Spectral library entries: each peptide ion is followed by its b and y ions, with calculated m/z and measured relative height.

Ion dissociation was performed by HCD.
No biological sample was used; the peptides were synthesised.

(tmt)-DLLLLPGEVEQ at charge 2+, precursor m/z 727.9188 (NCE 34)
147.076: 24 [y1], 276.119: 4 [y2], 345.197: 4 [b1], 458.281: 15 [b2], 571.365: 40 [b3],
658.304: 23 [y6], 684.449: 82 [b4], 797.533: 100 [b5], 951.608: 2 [b7], 1080.650: 20 [b8],
1179.719: 6 [b9], 1308.761: 3 [b10]

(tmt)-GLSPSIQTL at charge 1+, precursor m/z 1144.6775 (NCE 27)
287.192: 4 [b1], 361.208: 3 [y3], 400.276: 30 [b2], 474.292: 3 [y4], 487.308: 100 [b3],
658.377: 43 [y6], 671.393: 32 [b5], 745.409: 13 [y7], 784.477: 83 [b6], 858.493: 4 [y8],
912.535: 88 [b7], 1013.583: 51 [b8]

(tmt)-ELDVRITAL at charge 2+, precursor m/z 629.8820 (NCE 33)
359.213: 8 [b1], 421.750: 8 [b5^2], 564.335: 8 [b8^2], 587.324: 100 [b3], 672.440: 85 [y6]

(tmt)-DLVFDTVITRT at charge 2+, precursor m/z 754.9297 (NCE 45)
276.167: 13 [y2], 345.197: 100 [b1], 377.214: 6 [y3], 458.281: 44 [b2], 490.298: 3 [y4],
557.350: 36 [b3], 589.367: 20 [y5], 690.414: 16 [y6], 704.418: 12 [b4], 805.441: 2 [y7],
819.445: 28 [b5], 920.493: 10 [b6], 952.510: 2 [y8], 1019.561: 2 [b7], 1051.578: 2 [y9],
1164.662: 3 [y10]

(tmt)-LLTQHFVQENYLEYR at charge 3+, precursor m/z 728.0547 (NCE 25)
175.119: 7 [y1], 338.182: 24 [y2], 343.254: 3 [b1], 411.755: 100 [b5^2], 467.225: 6 [y3],
485.290: 93 [b6^2], 534.824: 53 [b7^2], 557.386: 2 [b3], 557.762: 4 [y8^2], 580.309: 7 [y4],
598.853: 31 [b8^2], 663.374: 22 [b9^2], 680.830: 5 [y10^2], 685.445: 40 [b4], 720.396: 13 [b10^2],
743.372: 8 [y5], 749.360: 11 [y11^2], 801.927: 12 [b11^2], 822.503: 18 [b5], 857.415: 19 [y6],
922.991: 20 [b13^2], 969.572: 4 [b6], 986.458: 26 [y7], 1068.640: 4 [b7], 1114.516: 52 [y8],
1213.585: 44 [y9], 1360.653: 21 [y10]

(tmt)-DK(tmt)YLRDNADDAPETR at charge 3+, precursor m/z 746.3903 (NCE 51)
175.119: 80 [y1], 276.167: 100 [y2], 345.197: 34 [b1], 351.731: 5 [b2^2], 405.209: 2 [y3],
433.263: 7 [b3^2], 489.805: 4 [b4^2], 502.262: 11 [y4], 567.855: 2 [b5^2], 573.299: 41 [y5],
625.369: 3 [b6^2], 682.390: 3 [b7^2], 688.326: 7 [y6], 702.455: 2 [b2], 775.422: 3 [b9^2],
832.936: 3 [b10^2], 988.433: 2 [y9]

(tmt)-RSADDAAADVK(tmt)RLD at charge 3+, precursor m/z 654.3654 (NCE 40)
134.045: 2 [y1], 247.129: 2 [y2], 330.187: 14 [b4^2], 386.271: 15 [b1], 387.701: 40 [b5^2],
403.230: 4 [y3], 423.219: 12 [b6^2], 430.282: 100 [y5^2], 458.738: 14 [b7^2], 487.795: 7 [y6^2],
494.256: 7 [b8^2], 523.314: 3 [y7^2], 544.340: 2 [b3], 551.770: 20 [b9^2], 558.832: 4 [y8^2],
594.351: 55 [y9^2], 651.864: 29 [y10^2], 659.367: 33 [b4], 744.896: 4 [y12^2], 774.394: 40 [b5],
779.933: 11 [b11^2], 788.412: 17 [y13^2], 859.556: 5 [y5], 916.469: 7 [b7], 1102.533: 27 [b9]

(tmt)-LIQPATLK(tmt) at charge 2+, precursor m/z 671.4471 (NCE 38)
343.254: 73 [b1], 376.276: 34 [y1], 379.752: 3 [y5^2], 456.338: 59 [b2], 489.360: 15 [y2],
584.397: 71 [b3], 590.407: 17 [y3], 661.445: 9 [y4], 681.450: 1 [b4], 752.487: 7 [b5],
758.497: 100 [y5], 853.534: 6 [b6], 886.556: 18 [y6], 966.619: 4 [b7], 999.640: 20 [y7]

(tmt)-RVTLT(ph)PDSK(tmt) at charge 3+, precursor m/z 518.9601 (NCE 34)
193.639: 4 [b1^2], 243.174: 1 [b2^2], 293.697: 6 [b3^2], 338.197: 14 [y4^2], 350.239: 10 [b4^2],
376.276: 13 [y1], 386.271: 1 [b1], 440.746: 7 [b5^2], 463.308: 53 [y2], 546.786: 8 [b7^2],
578.335: 12 [y3], 586.387: 2 [b3], 675.387: 100 [y4], 699.471: 2 [b4]

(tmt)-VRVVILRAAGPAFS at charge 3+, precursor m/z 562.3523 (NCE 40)
106.050: 28 [y1], 243.174: 30 [b2^2], 253.118: 50 [y2], 292.708: 3 [b3^2], 329.239: 8 [b1],
342.242: 5 [b4^2], 398.784: 7 [b5^2], 421.208: 2 [y4], 485.340: 5 [b2], 568.895: 5 [b8^2],
584.408: 2 [b3], 604.414: 8 [b9^2], 632.924: 50 [b10^2], 681.451: 48 [b11^2], 716.969: 100 [b12^2],
790.504: 5 [b13^2], 796.561: 3 [b5], 889.489: 3 [y9], 909.645: 3 [b6], 1002.573: 3 [y10],
1101.641: 3 [y11], 1200.710: 2 [y12]

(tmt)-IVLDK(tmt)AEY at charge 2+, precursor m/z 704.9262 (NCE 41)
182.081: 8 [y1], 343.254: 98 [b1], 442.323: 68 [b2], 514.349: 23 [b5^2], 549.868: 10 [b6^2],
555.407: 32 [b3], 614.389: 16 [b7^2], 670.434: 100 [b4], 739.419: 68 [y4], 854.446: 26 [y5],
967.530: 31 [y6], 1066.598: 36 [y7]